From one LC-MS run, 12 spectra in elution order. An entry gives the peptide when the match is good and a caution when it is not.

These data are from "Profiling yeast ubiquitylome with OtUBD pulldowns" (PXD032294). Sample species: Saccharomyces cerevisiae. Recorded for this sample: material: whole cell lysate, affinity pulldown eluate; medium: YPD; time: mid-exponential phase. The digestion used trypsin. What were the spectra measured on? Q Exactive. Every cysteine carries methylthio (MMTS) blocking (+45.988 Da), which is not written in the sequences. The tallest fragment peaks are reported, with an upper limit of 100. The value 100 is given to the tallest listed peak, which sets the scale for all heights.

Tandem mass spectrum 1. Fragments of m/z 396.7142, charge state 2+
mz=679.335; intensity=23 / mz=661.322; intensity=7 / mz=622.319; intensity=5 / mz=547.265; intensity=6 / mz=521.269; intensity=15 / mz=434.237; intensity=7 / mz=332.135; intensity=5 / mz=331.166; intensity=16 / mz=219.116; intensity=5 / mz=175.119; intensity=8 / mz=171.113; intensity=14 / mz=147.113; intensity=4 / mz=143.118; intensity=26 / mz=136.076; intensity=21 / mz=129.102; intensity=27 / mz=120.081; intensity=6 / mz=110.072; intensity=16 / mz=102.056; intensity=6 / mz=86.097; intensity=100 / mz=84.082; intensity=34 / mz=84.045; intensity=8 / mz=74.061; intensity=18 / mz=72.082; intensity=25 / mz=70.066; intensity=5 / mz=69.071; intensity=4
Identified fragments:
y1 175.119
y4 434.237
y5 521.269
y6 622.319
y7 679.335
b2 171.113
y7-H2O 661.322
y7-H2O++ 331.166
a2 143.118
imm T 74.061
imm L/I 86.097
First choice: IGTSTASR (99%)
Measured neutral mass: 791.414 Da

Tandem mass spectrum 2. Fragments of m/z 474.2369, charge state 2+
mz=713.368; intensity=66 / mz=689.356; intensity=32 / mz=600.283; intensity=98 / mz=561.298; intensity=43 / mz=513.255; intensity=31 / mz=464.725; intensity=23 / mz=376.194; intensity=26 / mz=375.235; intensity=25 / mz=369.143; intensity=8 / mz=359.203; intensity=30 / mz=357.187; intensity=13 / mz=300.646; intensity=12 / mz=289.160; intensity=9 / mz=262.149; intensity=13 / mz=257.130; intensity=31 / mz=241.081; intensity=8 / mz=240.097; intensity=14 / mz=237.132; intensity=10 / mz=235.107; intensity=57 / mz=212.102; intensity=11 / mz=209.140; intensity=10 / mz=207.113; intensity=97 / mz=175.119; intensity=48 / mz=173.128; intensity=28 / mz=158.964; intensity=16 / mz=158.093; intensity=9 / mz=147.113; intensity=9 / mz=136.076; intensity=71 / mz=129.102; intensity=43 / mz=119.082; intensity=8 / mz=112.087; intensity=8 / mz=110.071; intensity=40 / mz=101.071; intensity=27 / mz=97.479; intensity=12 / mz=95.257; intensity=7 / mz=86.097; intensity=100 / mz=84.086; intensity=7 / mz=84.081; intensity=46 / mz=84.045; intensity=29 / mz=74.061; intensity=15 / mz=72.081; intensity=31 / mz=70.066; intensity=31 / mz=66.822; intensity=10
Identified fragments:
y1 175.119
y2 289.160
y3 376.194
y4 513.255
y4++ 257.130
y5 600.283
y5++ 300.646
y6 713.368
y6++ 357.187
b2 235.107
y1-NH3 158.093
a2 207.113
imm L/I 86.097
imm H 110.071
imm R-NH3 112.087
imm Y 136.076
First choice: AYLSHSNR (99%)
Measured neutral mass: 946.459 Da

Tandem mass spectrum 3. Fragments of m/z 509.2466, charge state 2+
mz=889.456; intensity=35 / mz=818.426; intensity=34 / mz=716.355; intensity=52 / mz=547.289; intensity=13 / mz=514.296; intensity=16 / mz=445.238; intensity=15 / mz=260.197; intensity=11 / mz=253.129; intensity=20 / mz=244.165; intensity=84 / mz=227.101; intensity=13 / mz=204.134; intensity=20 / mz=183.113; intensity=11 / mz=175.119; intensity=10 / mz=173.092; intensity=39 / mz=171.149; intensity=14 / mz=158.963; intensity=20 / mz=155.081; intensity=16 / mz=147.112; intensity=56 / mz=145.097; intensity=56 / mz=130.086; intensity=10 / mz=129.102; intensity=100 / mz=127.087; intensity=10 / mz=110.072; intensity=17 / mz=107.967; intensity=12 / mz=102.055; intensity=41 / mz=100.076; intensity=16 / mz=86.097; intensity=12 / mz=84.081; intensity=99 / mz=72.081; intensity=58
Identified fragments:
y1 147.112
y2 244.165
y5 514.296
y7 716.355
b2 173.092
y1-H2O 129.102
y1-NH3 130.086
b2-H2O 155.081
a2 145.097
imm V 72.081
imm K-NH3 84.081
imm E 102.055
First choice: ATESDGNVPK (99%)
Measured neutral mass: 1016.479 Da

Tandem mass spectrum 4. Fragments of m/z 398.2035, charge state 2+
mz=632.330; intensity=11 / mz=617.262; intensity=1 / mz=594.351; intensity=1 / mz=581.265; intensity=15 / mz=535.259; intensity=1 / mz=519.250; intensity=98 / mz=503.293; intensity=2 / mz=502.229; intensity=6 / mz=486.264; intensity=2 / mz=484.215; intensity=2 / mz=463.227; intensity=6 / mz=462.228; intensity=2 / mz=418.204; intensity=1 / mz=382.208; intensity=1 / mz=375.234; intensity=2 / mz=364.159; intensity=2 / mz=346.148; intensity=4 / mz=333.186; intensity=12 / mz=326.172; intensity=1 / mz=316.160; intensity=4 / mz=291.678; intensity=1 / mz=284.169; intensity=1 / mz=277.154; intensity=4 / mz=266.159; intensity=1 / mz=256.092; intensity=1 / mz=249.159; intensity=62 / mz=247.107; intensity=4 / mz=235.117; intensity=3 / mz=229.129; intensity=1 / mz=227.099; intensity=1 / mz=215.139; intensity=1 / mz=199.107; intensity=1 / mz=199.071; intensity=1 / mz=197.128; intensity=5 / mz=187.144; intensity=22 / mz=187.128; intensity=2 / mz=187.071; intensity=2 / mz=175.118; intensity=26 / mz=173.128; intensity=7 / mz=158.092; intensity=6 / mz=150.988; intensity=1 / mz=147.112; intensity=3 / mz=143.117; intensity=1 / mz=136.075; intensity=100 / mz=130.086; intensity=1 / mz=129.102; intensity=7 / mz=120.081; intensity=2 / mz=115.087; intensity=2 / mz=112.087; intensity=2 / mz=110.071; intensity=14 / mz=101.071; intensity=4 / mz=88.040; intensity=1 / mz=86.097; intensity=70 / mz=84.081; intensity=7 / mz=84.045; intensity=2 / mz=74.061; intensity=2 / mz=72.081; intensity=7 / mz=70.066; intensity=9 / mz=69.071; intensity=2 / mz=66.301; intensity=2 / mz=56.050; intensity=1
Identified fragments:
y1 175.118
y3 333.186
y4 462.228
y5 519.250
y6 632.330
b2 277.154
y1-NH3 158.092
y2-NH3 229.129
y5-NH3 502.229
b3-H2O 316.160
a2 249.159
int GE 187.071
imm E-H2O 84.045
imm L/I 86.097
imm R-NH3 112.087
imm Y 136.075
First choice: YIGESAR (99%)
Measured neutral mass: 794.392 Da

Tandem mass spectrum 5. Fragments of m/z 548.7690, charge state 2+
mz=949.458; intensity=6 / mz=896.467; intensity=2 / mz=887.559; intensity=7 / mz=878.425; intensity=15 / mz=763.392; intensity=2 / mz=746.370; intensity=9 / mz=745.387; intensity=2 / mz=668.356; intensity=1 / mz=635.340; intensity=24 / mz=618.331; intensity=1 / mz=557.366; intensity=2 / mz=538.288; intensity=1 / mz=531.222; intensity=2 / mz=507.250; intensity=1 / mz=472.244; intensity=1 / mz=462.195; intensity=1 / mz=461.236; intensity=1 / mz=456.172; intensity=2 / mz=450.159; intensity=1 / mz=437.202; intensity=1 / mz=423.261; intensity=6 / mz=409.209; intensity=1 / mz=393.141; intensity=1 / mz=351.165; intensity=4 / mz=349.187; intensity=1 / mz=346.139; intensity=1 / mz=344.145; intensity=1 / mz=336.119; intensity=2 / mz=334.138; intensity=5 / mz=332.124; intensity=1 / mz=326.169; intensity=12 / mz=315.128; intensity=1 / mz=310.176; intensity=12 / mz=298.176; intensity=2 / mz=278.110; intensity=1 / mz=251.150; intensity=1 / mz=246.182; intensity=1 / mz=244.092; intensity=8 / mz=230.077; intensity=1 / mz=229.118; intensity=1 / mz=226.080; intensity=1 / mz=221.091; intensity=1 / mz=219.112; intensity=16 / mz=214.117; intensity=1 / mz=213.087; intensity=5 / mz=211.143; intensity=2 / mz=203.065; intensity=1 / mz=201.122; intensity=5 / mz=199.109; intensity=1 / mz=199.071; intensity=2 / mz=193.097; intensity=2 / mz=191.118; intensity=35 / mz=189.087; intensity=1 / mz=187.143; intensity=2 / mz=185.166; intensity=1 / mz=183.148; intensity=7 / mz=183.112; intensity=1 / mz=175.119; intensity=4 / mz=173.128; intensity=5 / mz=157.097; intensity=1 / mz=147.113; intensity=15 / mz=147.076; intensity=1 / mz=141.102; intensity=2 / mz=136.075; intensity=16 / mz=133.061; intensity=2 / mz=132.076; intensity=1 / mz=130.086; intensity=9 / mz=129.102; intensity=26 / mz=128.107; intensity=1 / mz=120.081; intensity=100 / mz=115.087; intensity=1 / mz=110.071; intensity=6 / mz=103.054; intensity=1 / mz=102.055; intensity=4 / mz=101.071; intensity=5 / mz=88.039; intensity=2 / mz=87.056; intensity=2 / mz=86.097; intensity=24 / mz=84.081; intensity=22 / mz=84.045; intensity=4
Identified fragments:
y1 147.113
y2 310.176
y3 423.261
y4 538.288
y5 635.340
y6 763.392
y7 878.425
y8 949.458
b2 219.112
b3 334.138
b4 462.195
y1-H2O 129.102
y1-NH3 130.086
y6-H2O 745.387
y6-NH3 746.370
a2 191.118
int DI-CO 201.122
int PD 213.087
int DI 229.118
int DQ 244.092
int ADQ 315.128
int PDI 326.169
int DQPD 456.172
imm Q-NH3 84.045
imm K-NH3 84.081
imm L/I 86.097
imm D 88.039
imm Q 101.071
imm F 120.081
imm Y 136.075
First choice: FADQPDIYK (99%)
Measured neutral mass: 1095.523 Da

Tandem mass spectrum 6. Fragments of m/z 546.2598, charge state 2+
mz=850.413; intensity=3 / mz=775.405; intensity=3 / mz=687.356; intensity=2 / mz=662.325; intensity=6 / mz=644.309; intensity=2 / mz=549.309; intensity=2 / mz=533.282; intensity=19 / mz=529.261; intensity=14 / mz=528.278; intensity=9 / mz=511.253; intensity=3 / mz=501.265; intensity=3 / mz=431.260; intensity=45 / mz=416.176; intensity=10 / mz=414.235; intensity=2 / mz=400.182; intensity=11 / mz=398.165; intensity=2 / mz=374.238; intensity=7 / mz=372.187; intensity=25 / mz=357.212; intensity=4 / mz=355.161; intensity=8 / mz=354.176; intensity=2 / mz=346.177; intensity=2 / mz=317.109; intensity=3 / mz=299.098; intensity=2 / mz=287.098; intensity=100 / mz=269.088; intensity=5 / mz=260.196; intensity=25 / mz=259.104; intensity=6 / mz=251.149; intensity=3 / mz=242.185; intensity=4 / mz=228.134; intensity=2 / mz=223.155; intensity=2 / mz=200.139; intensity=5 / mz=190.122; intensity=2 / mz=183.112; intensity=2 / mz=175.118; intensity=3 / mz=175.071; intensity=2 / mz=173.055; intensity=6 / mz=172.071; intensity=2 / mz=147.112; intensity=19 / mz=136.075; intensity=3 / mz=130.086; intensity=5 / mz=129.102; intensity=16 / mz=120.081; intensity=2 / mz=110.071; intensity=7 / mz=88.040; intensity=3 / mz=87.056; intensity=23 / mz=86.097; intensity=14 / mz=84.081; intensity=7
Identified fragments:
y1 175.118
y4 533.282
y5 662.325
y6 775.405
b3 317.109
y5-H2O 644.309
b3-H2O 299.098
a1 88.040
a2 175.071
imm L/I 86.097
imm N 87.056
imm F 120.081
First choice: DSNLEPNFR (90%)
Measured neutral mass: 1090.505 Da

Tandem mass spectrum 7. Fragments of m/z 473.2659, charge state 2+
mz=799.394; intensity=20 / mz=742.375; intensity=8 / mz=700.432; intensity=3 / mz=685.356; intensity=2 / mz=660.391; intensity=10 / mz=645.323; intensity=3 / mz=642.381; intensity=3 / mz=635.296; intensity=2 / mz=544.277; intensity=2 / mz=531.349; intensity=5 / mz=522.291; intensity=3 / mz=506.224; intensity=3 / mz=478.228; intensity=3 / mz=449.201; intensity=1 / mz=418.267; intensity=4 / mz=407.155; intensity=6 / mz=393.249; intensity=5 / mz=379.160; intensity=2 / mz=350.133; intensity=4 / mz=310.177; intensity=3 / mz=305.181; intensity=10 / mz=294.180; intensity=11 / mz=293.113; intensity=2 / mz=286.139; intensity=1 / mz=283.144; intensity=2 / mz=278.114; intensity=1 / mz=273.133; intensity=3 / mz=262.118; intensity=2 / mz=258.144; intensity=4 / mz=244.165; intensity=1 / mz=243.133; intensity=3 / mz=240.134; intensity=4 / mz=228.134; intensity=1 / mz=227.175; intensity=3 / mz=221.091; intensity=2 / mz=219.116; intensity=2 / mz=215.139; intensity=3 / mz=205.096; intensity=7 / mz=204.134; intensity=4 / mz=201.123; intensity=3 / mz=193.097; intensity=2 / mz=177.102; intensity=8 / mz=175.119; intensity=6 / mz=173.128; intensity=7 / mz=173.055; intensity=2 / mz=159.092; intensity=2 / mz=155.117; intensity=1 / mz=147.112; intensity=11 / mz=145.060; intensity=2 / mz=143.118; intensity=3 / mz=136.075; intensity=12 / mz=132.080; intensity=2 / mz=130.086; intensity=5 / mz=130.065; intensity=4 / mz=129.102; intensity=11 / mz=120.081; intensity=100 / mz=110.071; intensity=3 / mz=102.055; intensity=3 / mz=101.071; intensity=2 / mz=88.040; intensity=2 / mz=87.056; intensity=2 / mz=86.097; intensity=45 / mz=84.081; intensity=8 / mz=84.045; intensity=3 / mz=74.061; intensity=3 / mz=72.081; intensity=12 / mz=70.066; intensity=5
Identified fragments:
y1 147.112
y2 204.134
y3 305.181
y4 418.267
y5 531.349
y6 660.391
b2 173.055
b3 286.139
y1-H2O 129.102
y1-NH3 130.086
y4-NH3++ 201.123
y6-H2O 642.381
a1 88.040
a2 145.060
a3 258.144
imm T 74.061
imm E-H2O 84.045
imm K-NH3 84.081
imm L/I 86.097
imm E 102.055
First choice: DGIELITGK (99%)
Measured neutral mass: 944.517 Da
Probable co-eluting peptide: FGGYEVFK, charge 2, m/z 473.74; its peaks: b2 205.096, b3 262.118, y2 294.180, y3 393.249, y4 522.291, y5 685.356, y6 742.375, y7 799.394

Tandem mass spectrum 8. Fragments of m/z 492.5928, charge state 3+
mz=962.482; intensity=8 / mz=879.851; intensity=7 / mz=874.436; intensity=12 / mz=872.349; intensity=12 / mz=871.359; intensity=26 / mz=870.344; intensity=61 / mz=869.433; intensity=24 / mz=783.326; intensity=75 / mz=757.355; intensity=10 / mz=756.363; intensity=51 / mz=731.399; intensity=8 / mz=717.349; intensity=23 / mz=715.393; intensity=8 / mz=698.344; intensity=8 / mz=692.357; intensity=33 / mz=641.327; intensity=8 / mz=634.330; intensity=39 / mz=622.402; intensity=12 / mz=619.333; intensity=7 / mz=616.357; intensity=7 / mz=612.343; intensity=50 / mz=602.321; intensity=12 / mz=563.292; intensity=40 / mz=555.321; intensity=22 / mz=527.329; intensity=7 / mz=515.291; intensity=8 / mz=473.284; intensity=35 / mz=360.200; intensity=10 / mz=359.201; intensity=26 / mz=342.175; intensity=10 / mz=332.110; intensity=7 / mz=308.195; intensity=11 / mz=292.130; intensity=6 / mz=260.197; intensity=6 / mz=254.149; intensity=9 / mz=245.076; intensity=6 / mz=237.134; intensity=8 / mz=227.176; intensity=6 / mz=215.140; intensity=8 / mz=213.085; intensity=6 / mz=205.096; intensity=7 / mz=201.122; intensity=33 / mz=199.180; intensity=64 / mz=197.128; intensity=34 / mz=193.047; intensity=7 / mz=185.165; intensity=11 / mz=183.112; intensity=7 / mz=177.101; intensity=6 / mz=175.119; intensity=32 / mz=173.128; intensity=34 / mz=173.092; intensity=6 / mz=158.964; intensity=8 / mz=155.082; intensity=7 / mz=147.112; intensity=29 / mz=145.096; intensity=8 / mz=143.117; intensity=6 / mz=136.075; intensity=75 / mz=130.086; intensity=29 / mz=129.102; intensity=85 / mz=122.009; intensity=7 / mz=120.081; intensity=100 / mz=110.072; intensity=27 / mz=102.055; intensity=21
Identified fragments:
y1 175.119
y3 360.200
y4 473.284
y5 602.321
y6 717.349
b5 555.321
b6 612.343
b8 874.436
b2-NH3++ 120.081
a5 527.329
imm E 102.055
First choice: RVEGLGFDELNAR (99%)
Measured neutral mass: 1474.757 Da

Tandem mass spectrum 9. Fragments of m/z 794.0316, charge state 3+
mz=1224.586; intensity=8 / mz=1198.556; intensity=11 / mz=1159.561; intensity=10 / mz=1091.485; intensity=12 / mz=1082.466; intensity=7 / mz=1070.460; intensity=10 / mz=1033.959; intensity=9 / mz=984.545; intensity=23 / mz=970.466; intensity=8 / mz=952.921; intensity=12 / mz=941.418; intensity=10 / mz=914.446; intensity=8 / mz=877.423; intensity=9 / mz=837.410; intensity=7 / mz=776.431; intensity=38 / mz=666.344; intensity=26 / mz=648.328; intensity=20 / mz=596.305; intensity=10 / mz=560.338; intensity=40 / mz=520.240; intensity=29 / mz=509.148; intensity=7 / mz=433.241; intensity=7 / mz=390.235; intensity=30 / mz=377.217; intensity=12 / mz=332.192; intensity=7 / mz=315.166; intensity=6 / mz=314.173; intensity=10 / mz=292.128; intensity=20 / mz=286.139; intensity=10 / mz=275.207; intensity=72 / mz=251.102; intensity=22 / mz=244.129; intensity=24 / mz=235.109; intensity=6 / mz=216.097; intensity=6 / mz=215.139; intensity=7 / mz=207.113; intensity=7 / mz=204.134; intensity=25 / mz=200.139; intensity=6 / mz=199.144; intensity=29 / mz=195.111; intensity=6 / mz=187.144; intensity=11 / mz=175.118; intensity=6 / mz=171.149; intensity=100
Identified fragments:
y2 204.134
y3 332.192
y4 433.241
y5 596.305
y8 941.418
y9 1070.460
y10 1198.556
y14++ 837.410
y17++ 1033.959
y18++ 1091.485
b2 199.144
b3 314.173
y3-NH3 315.166
y18-H2O++ 1082.466
a2 171.149
int DYDD 509.148
First choice: VVDYDDFNTLKETEDYTQGK (99%)
Measured neutral mass: 2379.073 Da

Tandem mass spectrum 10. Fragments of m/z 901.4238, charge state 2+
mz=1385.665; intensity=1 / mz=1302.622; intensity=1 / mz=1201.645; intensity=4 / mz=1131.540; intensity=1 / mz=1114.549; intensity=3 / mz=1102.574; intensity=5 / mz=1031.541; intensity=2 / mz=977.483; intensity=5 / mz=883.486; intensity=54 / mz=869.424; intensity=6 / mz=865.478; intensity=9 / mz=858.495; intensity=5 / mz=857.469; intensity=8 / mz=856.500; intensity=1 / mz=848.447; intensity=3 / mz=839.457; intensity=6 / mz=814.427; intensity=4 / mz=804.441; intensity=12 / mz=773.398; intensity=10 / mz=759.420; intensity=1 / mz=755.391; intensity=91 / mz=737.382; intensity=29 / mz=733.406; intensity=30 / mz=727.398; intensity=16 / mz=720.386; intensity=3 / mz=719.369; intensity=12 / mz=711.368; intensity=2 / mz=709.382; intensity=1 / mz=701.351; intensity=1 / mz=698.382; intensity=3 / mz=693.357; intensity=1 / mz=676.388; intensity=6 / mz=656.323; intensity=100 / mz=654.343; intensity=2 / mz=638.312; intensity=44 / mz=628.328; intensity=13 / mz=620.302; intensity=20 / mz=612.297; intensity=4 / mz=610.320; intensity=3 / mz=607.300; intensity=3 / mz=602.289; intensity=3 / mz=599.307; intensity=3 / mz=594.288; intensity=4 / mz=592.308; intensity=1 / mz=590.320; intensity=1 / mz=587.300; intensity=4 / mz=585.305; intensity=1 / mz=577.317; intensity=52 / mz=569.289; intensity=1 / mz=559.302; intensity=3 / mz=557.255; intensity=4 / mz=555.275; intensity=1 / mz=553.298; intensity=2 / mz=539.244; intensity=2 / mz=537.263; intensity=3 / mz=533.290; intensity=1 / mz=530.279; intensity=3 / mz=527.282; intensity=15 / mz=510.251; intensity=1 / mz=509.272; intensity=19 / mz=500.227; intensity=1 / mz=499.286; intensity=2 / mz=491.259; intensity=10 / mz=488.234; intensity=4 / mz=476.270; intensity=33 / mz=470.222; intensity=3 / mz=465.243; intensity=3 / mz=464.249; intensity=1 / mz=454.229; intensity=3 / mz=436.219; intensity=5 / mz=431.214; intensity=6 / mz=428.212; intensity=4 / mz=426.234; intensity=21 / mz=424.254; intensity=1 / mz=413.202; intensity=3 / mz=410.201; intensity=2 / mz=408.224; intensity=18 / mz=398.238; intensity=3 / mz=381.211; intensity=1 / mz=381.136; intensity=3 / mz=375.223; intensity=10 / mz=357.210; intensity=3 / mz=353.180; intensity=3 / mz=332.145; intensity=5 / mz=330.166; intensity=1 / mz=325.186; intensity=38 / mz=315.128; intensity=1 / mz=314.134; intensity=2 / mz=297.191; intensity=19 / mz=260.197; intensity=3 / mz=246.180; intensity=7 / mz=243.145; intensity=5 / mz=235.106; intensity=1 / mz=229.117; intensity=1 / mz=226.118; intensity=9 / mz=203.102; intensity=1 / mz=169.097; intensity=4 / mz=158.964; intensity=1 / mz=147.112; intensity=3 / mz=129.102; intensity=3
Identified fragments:
y3 381.136
y5 607.300
y6 720.386
y7 848.447
y8 977.483
y9 1114.549
y11 1302.622
b3 353.180
b12++ 711.368
y10-H2O++ 599.307
y12-CH4SO 1385.665
b4-CH4SO 436.219
b10-CH4SO 1131.540
a3 325.186
parent-CH4SO++ 869.424
First choice: (pyro)-QQLM(ox)STHEQILICGR (90%)
Measured neutral mass: 1800.833 Da

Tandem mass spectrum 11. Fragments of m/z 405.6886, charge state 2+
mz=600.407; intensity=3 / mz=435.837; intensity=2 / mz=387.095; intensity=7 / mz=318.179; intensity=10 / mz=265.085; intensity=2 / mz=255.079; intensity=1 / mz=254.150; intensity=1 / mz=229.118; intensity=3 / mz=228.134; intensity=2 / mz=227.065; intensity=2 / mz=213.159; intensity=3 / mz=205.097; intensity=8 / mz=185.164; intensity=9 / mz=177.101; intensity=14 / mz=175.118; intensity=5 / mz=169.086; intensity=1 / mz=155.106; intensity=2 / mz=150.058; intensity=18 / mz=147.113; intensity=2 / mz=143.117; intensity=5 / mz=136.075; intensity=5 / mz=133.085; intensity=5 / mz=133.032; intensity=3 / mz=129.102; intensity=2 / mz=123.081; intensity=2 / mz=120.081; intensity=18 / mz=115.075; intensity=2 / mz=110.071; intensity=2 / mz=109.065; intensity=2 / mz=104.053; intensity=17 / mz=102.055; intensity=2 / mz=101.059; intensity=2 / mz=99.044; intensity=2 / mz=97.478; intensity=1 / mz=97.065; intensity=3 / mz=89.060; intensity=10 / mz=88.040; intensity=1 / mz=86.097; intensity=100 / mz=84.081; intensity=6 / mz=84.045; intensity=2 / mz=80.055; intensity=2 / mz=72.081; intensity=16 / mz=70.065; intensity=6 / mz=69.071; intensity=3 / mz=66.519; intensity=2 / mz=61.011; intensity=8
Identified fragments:
y1 150.058
y2 265.085
b2 205.097
b3 318.179
a2 177.101
int IV-CO 185.164
int IV 213.159
int VE 229.118
imm V 72.081
imm E-H2O 84.045
imm L/I 86.097
imm D 88.040
imm E 102.055
imm M 104.053
imm F 120.081
First choice: GFIVEDM (70%)
Measured neutral mass: 809.363 Da

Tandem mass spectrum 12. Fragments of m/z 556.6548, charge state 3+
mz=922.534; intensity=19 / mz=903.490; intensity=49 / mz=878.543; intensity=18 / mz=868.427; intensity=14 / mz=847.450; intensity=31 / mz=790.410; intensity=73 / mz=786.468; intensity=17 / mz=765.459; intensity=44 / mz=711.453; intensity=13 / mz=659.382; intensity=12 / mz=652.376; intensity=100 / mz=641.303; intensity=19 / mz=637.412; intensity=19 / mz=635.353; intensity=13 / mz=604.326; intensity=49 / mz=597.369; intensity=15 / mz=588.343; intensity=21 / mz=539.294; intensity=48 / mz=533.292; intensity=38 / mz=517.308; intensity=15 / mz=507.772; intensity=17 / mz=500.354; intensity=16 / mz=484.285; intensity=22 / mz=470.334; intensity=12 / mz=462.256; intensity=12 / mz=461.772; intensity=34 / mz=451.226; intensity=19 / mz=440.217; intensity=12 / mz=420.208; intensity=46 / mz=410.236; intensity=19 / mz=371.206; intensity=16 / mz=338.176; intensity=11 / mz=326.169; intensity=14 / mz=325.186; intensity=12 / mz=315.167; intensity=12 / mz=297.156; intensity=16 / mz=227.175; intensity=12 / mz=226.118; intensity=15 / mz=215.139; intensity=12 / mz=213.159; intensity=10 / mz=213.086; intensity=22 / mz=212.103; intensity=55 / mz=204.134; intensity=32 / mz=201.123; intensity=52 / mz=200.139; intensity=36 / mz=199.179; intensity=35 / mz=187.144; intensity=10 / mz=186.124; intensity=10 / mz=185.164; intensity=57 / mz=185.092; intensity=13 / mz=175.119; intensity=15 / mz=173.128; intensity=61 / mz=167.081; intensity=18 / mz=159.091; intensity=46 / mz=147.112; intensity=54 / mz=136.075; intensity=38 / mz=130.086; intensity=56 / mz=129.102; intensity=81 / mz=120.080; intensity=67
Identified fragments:
y1 147.112
y2 204.134
y4 420.208
y5 533.292
y6 604.326
y7 790.410
y8 903.490
b6 539.294
b7 652.376
b8 765.459
b9 878.543
y1-H2O 129.102
y1-NH3 130.086
y2-H2O 186.124
y3-H2O 315.167
b3-NH3 226.118
b7-NH3 635.353
b13-H2O++ 659.382
int LS-CO 173.128
int LI-CO 199.179
int LS 201.123
int LI 227.175
int PAQ 297.156
int IWA 371.206
int PAQL 410.236
imm W 159.091
First choice: GGKPAQLIIWALSEGK (99%)
Measured neutral mass: 1666.943 Da